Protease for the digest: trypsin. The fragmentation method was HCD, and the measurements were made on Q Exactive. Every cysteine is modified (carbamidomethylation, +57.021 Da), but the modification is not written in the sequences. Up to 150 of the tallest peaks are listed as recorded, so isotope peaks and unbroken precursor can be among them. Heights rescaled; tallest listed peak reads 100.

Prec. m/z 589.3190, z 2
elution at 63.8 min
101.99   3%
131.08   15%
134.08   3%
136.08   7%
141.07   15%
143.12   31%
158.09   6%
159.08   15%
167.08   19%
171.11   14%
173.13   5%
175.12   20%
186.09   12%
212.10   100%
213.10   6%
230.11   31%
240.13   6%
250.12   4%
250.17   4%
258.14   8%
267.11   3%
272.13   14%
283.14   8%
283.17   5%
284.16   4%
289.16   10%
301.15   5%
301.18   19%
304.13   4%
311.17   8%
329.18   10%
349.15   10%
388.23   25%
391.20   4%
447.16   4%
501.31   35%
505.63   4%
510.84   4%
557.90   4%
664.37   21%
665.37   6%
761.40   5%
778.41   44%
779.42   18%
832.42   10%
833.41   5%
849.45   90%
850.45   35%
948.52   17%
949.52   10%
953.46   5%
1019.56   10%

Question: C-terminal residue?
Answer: Arginine [R].

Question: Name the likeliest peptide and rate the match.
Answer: ASAVANYLVNR
Estimated confidence: 99%

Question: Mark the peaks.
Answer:
* 131.08 = a2
* 136.08 = imm(Y)
* 141.07 = b2-H2O
* 143.12 = internal AV-CO
* 158.09 = y1-NH3
* 159.08 = b2
* 171.11 = internal AV
* 175.12 = y1
* 186.09 = internal AN
* 212.10 = b3-H2O
* 213.10 = b3-H2O isotope
* 230.11 = b3
* 240.13 = internal SAV-H2O
* 258.14 = internal SAV
* 272.13 = y2-NH3
* 289.16 = y2
* 301.18 = a4
* 311.17 = b4-H2O
* 329.18 = b4
* 349.15 = internal ANY
* 388.23 = y3
* 391.20 = internal NYL
* 501.31 = y4
* 664.37 = y5
* 665.37 = y5 isotope
* 761.40 = y6-NH3
* 778.41 = y6
* 779.42 = y6 isotope
* 832.42 = y7-NH3
* 849.45 = y7
* 850.45 = y7 isotope
* 948.52 = y8
* 949.52 = y8 isotope
* 1019.56 = y9

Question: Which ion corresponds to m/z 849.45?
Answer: m/z 849.45 represents y7, namely the last 7 residues (ANYLVNR), charge 1+.

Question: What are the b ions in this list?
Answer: b2, b3 and b4.

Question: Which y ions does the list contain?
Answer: y1, y2, y3, y4, y5, y6, y7, y8 and y9.

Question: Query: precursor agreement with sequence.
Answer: A theoretical m/z of 589.3198 puts the error at -1.4 ppm.